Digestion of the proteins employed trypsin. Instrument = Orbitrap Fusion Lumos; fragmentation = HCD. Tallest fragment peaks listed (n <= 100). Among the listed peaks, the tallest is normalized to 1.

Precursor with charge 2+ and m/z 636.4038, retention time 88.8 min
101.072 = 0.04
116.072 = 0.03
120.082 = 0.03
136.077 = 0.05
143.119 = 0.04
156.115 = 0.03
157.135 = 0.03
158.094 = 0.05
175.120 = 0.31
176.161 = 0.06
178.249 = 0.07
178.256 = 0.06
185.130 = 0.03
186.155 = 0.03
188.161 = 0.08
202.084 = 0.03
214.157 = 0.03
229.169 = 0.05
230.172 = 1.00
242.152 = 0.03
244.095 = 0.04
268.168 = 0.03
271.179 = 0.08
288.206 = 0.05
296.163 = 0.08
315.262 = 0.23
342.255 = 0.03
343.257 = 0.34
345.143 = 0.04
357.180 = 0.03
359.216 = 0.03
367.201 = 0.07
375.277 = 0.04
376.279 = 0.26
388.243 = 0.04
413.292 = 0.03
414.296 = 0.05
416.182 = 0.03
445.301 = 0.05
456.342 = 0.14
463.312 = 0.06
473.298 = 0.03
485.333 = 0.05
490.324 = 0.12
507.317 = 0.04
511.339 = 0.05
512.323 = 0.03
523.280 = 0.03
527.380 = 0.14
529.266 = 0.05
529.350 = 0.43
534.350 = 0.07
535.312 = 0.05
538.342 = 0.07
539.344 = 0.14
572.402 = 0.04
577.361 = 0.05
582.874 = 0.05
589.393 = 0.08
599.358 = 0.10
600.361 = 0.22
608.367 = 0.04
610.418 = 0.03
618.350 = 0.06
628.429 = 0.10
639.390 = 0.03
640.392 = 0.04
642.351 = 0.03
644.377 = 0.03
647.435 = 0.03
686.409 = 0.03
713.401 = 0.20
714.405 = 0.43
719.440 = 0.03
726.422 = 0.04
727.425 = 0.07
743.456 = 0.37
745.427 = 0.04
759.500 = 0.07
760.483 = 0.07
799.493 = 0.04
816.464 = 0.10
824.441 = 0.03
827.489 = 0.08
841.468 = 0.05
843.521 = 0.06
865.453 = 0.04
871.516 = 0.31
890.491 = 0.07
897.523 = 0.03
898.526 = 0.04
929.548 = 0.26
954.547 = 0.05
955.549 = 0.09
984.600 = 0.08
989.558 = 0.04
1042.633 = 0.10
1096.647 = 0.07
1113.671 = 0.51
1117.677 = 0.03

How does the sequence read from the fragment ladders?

The precursor appears at m/z 636.4038 with charge 2+; its neutral mass is 1270.793 Da.

The y ladder begins at 19.018 (water plus a proton) and is read from the C-terminus:
y1 175.120: +156.102 = R
y2 288.206: +113.086 = L/I
y4 529.350: +241.144 = tentatively L/I + Q, order unknown
y5 644.377: +115.027 = D
y6 745.427: +101.050 = T
y7 816.464: +71.037 = A
y8 929.548: +113.084 = L/I
Delta mass, final y ion to intact peptide (MH+): 342.25 = L/I with the terminal +229.16

b ladder from the N-terminus, baseline proton = 1.007:
b1 343.257: +342.250 = L/I with the terminal +229.16
b2 456.342: +113.085 = L/I
b3 527.380: +71.038 = A
b4 628.429: +101.049 = T
b5 743.456: +115.027 = D
b6 871.516: +128.060 = Q
b7 984.600: +113.084 = L/I
Last b ion to whole peptide (MH+, less water): 269.19 = tentatively L/I + R, order unknown

This spectrum was matched to [+229.1629]-ILATDQIIR, which has a computed mass of 1270.781 Da. The steps do not tell L from I, so the letters chosen there are not shown by the ladders.

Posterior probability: 99%
Fragment annotation:
| m/z | ion |
|---|---|
| 230.172 | cleaved tag |
| 529.350 | y4+ |
| 743.456 | b5+ |
| 343.257 | b1+ |
| 871.516 | b6+ |
| 175.120 | y1+ |
| 929.548 | y8+ |
| 315.262 | a1+ |
| 456.342 | b2+ |
| 527.380 | b3+ |
| 816.464 | y7+ |
| 628.429 | b4+ |
| 271.179 | y2-NH3+ |
| 984.600 | b7+ |
| 843.521 | a6+ |
| 158.094 | y1-NH3+ |
| 288.206 | y2+ |
| 511.339 | y4-H2O+ |
| 345.143 | int(TDQ) |
| 745.427 | y6+ |
| 101.072 | immonium Q |
| 416.182 | int(ATDQ) |
| 357.180 | int(DQI) |
| 644.377 | y5+ |
| 512.323 | y4-NH3+ |
| 610.418 | b4-H2O+ |